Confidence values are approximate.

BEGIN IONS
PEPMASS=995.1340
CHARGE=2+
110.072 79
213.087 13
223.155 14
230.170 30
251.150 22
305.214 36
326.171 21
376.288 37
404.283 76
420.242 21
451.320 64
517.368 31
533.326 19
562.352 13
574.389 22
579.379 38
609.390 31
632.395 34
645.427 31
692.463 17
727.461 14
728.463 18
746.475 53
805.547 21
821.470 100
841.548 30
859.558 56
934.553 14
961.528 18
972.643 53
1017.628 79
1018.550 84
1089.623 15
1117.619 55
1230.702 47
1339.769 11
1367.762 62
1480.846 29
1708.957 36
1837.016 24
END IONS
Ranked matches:
- (+304.21)-VLGATLLPDLIQK(+304.21) 99%
Modifications: a TMTpro tag on the N-terminus and a TMTpro tag on K13 | Error: +0.2 ppm | Explained intensity: 48% | Backbone bonds with an ion: 11 of 12 | Neutral mass: 1988.253 Da | Residues the ladder does not order: P8-D9
Annotation:
mz,ion
451.320,y1+
579.379,y2+
692.463,y3+
805.547,y4+
1017.628,y6+
404.283,b1+
517.368,b2+
574.389,b3+
645.427,b4+
746.475,b5+
859.558,b6+
972.643,b7+
562.352,y2-NH3+
728.463,b5-H2O+
841.548,b6-H2O+
376.288,a1+
213.087,internal-PD
326.171,internal-LPD
305.214,tag ion

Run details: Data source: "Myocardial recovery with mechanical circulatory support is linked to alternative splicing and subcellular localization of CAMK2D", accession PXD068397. Material from Homo sapiens was analysed. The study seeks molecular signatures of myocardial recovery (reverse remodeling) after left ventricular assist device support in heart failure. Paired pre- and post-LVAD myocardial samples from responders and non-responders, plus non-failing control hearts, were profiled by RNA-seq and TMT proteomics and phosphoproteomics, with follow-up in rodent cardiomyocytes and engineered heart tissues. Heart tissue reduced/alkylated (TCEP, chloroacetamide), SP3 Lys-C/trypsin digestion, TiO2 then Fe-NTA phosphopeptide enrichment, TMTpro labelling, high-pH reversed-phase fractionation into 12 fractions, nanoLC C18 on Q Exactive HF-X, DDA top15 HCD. Proteins were cut into peptides with trypsin. Which instrument? Q Exactive HF-X. These are deconvoluted peaks, so an ion of higher charge, the precursor included, can appear at its 1+ m/z.